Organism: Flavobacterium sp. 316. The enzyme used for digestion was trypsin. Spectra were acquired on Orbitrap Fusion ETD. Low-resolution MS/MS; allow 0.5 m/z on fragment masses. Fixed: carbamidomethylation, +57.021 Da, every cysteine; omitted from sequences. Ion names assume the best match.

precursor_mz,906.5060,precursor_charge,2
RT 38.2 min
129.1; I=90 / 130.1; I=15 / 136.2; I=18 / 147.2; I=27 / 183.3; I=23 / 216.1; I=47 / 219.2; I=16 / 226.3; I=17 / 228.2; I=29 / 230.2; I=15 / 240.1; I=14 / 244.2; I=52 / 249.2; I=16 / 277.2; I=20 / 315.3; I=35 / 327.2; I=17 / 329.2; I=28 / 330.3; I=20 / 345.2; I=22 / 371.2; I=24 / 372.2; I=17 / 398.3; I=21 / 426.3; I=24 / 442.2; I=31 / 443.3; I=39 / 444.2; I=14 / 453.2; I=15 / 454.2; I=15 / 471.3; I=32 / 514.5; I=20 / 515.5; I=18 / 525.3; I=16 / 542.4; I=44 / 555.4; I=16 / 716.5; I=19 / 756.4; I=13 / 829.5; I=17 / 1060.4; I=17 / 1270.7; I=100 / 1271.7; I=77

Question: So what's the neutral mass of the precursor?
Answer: Neutral mass = 2 × (m/z − 1.00728) = 1810.997 Da.

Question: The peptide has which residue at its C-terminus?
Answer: Lysine, written K.

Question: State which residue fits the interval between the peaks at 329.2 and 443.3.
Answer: Observed difference: 114.1. Matching residue: asparagine (N). Residue mass: 114.0.

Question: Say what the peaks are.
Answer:
  129.1 y1-H2O
  147.2 y1
  226.3 y2-H2O
  228.2 b2
  244.2 y2
  327.2 y3-H2O
  329.2 b3
  345.2 y3
  398.3 y4-H2O
  426.3 b4-NH3
  443.3 b4
  444.2 b4 isotope
  525.3 b5-NH3
  542.4 b5
  716.5 y8
  829.5 y9
  1270.7 y13
  1271.7 y13 isotope

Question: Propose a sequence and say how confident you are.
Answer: {"VKTNVPICALGGSVATPK": "99%"}

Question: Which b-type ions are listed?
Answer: b2, b3, b4 and b5.

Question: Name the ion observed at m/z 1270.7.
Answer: m/z: 1270.7 | Ion: y13 | Description: the last 13 residues (PICALGGSVATPK), charge 1+

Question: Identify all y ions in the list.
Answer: y1, y2, y3, y8, y9 and y13.

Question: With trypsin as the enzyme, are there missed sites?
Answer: Number missed: 1, directly after K2.